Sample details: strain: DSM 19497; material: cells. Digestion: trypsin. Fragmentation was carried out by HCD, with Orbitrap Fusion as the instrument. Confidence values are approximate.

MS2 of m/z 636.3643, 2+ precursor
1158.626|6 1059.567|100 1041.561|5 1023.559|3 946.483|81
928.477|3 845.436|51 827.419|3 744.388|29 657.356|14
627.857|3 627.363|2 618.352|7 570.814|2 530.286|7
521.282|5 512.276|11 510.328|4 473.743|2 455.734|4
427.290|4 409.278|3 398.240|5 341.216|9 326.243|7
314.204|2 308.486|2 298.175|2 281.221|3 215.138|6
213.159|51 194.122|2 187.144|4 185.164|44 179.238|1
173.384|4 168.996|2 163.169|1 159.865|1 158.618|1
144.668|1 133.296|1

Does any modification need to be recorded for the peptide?
No.

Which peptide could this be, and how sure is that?
1) IVITTSGTTGPPK [firm]

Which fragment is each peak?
{"y3 +PPK": 341.22, "y4 +G": 398.24, "y7 +GTT": 657.36, "y8 +S": 744.39, "y9 +T": 845.44, "y10 +T": 946.48, "y10++": 473.74, "y11 +I": 1059.57, "y11++": 530.29, "y12 +V": 1158.63, "b2 +IV": 213.16, "b3 +I": 326.24, "b4 +T": 427.29, "y9-H2O": 827.42, "y10-H2O": 928.48, "y11-H2O": 1041.56, "y11-H2O++": 521.28, "y12-H2O++": 570.81, "b4-H2O": 409.28, "b5-H2O": 510.33, "a2": 185.16, "precursor-H2O++": 627.36, "precursor-NH3++": 627.86, "int(IT-CO)": 187.14, "int(IT)": 215.14}

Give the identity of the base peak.
Ion y11 is the peak at m/z 1059.567: the last 11 residues (ITTSGTTGPPK), charge 1+.

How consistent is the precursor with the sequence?
+0.6 ppm, based on a calculated m/z of 636.3639.

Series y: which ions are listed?
y3, y4, y7, y8, y9, y10, y11 and y12.

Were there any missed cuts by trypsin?
Missed cleavages: none.